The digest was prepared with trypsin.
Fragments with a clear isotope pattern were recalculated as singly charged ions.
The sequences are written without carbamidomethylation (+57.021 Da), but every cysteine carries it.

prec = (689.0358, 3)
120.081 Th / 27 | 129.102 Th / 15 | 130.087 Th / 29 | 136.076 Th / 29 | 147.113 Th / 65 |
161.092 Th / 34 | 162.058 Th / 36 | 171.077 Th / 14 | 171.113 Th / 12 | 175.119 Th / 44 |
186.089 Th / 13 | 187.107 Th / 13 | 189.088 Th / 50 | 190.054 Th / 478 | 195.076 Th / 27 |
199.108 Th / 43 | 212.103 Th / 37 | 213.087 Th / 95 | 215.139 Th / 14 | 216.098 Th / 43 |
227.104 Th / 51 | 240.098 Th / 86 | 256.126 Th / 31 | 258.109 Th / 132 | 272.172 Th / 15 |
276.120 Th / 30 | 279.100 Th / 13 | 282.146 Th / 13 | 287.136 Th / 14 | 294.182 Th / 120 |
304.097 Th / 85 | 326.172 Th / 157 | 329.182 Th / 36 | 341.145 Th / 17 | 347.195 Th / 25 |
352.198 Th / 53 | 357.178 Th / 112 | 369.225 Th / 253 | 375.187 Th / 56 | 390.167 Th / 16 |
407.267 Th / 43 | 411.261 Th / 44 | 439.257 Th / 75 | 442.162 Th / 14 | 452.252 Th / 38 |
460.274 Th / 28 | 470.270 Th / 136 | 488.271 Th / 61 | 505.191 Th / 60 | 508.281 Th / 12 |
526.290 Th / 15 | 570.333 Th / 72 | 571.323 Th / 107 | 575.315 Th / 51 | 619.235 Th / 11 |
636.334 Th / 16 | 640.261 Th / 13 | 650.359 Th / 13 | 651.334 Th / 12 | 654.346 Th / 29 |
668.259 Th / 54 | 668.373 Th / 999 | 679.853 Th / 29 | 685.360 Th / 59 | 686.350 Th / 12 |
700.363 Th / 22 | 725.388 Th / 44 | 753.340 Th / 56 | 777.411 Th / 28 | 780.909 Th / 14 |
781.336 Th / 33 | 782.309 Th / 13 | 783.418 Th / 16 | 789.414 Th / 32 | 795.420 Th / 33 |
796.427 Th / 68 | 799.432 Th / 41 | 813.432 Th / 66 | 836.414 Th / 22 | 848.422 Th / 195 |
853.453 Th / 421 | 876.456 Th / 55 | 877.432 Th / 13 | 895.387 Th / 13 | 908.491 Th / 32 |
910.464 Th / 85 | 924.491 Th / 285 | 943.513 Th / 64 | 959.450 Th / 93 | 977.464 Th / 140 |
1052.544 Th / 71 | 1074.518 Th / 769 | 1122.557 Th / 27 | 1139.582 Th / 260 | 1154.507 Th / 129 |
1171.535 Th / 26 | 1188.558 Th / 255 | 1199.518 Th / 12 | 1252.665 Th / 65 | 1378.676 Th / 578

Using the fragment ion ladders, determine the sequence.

Given a precursor m/z of 689.0358 and a charge of 3+, the neutral mass equals 2064.086 Da.

y ions in order from the C-terminus, measured from water plus a proton (19.018):
y1 175.119: +156.101 = R
y2 272.172: +97.053 = P
y3 369.225: +97.053 = P
y4 470.270: +101.045 = T
y5 571.323: +101.053 = T
y6 668.373: +97.050 = P
y7 796.427: +128.054 = Q
y8 853.453: +57.026 = G
y9 924.491: +71.038 = A
y10 1052.544: +128.053 = Q
y11 1139.582: +87.038 = S
y12 1252.665: +113.083 = L/I
Delta mass, final y ion to intact peptide (MH+): 812.43 = an unassigned stretch

With a proton (1.007) as the starting point, the b ladder from the N-terminus reads:
b2 189.088: +188.081 = possibly G + M, or S + T (order not shown)
b3 276.120: +87.032 = S
b4 375.187: +99.067 = V
b5 488.271: +113.084 = L/I
b(n) 813.432: +325.161 = an unassigned stretch

That gives [gap 188.081]SVL[gap 325.161]LSQAGQPTTPPR; these steps do not settle the rest. L stands for leucine or isoleucine, which have the same mass.

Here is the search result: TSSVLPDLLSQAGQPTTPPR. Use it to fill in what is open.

188.081: TS, 188.080 by calculation
325.161: PDL, 325.164 by calculation
Its calculated mass is 2064.085 Da, and the precursor gives 2064.086.

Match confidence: confident, 99%
Peak identities:
161.092  a2
171.077  b2-H2O
171.113  int PT-CO
175.119  y1
186.089  int GQ
187.107  int SV
189.088  b2
199.108  int PT
213.087  int PD
216.098  int SQ
258.109  b3-H2O
272.172  y2
276.120  b3
287.136  int SQA
326.172  y6-NH3²⁺
329.182  int LSQ
347.195  a4
352.198  y3-NH3
357.178  b4-H2O
369.225  y3
375.187  b4
439.257  int LPDL
460.274  a5
470.270  y4
488.271  b5
526.290  int PDLLS
571.323  y5
650.359  y6-H2O
654.346  int PDLLSQ
668.373  y6
780.909  y15-NH3²⁺
789.414  y15²⁺
795.420  b8-H2O
796.427  y7
813.432  b8
853.453  y8
924.491  y9
1052.544  y10
1122.557  y11-NH3
1139.582  y11
1252.665  y12